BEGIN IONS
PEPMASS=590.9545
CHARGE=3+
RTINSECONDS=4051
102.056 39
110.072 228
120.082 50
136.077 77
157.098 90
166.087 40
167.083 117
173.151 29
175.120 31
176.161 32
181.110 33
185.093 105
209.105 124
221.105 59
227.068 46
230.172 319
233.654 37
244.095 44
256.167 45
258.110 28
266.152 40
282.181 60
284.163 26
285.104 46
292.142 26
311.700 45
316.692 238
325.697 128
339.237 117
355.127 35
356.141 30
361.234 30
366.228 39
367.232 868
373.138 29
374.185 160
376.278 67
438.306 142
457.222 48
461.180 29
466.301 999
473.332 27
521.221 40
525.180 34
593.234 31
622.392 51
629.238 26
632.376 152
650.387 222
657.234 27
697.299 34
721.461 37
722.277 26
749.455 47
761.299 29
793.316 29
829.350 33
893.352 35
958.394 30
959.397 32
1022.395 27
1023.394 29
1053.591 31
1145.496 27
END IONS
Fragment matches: 466.301 b2, 367.232 b1, 230.172 intact tag, 316.692 b4-H2O++, 110.072 immonium H, 650.387 b4, 374.185 y3, 632.376 b4-H2O, 438.306 a2, 325.697 b4++, 209.105 internal HA, 339.237 a1, 167.083 internal PS-H2O, 185.093 internal PS, 157.098 internal PS-CO, 282.181 b3++, 622.392 a4, 120.082 immonium F, 457.222 y4-CH4SO, 749.455 b5, 285.104 internal M[Oxidation]H, 244.095 internal DQ, 166.087 y1, 521.221 y4, 266.152 internal VPS-H2O, 102.056 immonium E, 366.228 b5-H2O++, 233.654 b2++, 721.461 a5, 355.127 internal EDQ-H2O, 893.352 y7, 181.110 internal HA-CO, 829.350 y7-CH4SO, 959.397 y8-CH4SO M+1, 958.394 y8-CH4SO, 356.141 internal M[Oxidation]HA, 1023.394 y8 M+1, 761.299 y6-NH3, 373.138 internal EDQ, 258.110 internal QE, 1022.395 y8, 284.163 internal VPS
Sequences that fit: {"[TMT6plex]-HVPSVEDQEM[Oxidation]HAF": "very strong"}
PTMs: a TMT 6/10/11-plex tag on the N-terminus and oxidation on M10
Chemical formula: C74[13C]4H116N19[15N]O25S
Theoretical neutral mass: 1769.8246 Da
Error: +9.6 ppm
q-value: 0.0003
Measured neutral mass: 1769.842 Da
Specificity: one end was not made by the enzyme
Residues whose order the peaks leave open: D7-E9, H11-A12

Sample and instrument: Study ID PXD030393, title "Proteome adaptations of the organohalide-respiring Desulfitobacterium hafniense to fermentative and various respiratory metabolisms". The sample analysed here came from Desulfitobacterium hafniense DCB-2. Recorded for this sample: strain: DCB-2; material: cells; extract: OFF-Gel peptide fraction; fraction: 02. Enzymatic digestion was performed using trypsin. Instrument: Orbitrap Fusion Lumos, HCD.